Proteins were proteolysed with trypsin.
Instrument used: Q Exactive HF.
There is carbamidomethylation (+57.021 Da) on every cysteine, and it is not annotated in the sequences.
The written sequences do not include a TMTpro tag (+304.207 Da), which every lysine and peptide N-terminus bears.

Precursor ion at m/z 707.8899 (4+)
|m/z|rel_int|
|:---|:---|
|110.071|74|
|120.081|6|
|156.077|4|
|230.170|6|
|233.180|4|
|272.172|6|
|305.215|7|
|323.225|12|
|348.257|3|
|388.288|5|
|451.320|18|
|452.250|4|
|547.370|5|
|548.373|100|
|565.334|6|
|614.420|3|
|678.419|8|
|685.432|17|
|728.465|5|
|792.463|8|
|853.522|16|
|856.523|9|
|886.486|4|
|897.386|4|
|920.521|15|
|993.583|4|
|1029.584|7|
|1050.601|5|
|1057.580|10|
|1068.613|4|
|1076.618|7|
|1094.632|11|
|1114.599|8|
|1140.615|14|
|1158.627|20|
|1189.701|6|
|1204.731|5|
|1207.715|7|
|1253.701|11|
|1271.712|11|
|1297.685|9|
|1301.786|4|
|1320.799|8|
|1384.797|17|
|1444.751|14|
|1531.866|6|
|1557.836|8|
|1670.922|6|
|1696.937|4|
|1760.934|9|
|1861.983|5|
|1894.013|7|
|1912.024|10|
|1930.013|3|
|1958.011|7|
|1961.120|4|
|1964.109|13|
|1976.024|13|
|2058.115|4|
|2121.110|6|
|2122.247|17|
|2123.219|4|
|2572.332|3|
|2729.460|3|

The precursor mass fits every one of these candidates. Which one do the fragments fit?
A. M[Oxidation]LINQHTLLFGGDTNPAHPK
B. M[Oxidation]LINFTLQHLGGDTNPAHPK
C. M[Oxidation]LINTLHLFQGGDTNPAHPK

A, sequence M[Oxidation]LINQHTLLFGGDTNPAHPK. Per candidate, the matched b and y ions number 23 for A, 14 for B and 14 for C.

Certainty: 0.99
Annotated peaks: immonium H = 110.071, immonium F = 120.081, tag ion = 305.215, y1 = 451.320, b1 = 452.250, y2 = 548.373, b2 = 565.334, b3-CH4SO = 614.420, b3 = 678.419, y3 = 685.432, b4-CH4SO = 728.465, b4 = 792.463, y5 = 853.522, b5-CH4SO = 856.523, y14^2+ = 886.486, b5 = 920.521, b6-CH4SO = 993.583, a6 = 1029.584, y7-H2O = 1050.601, b6 = 1057.580, y7 = 1068.613, b7-CH4SO = 1094.632, b7-H2O = 1140.615, b7 = 1158.627, b8-CH4SO = 1207.715, b8-H2O = 1253.701, b8 = 1271.712, y10 = 1297.685, b9-CH4SO = 1320.799, b9 = 1384.797, y11 = 1444.751, b10 = 1531.866, y12 = 1557.836, y13 = 1670.922, b13-CH4SO = 1696.937, b13 = 1760.934, b14 = 1861.983, b15-CH4SO = 1912.024, b15-H2O = 1958.011, b15 = 1976.024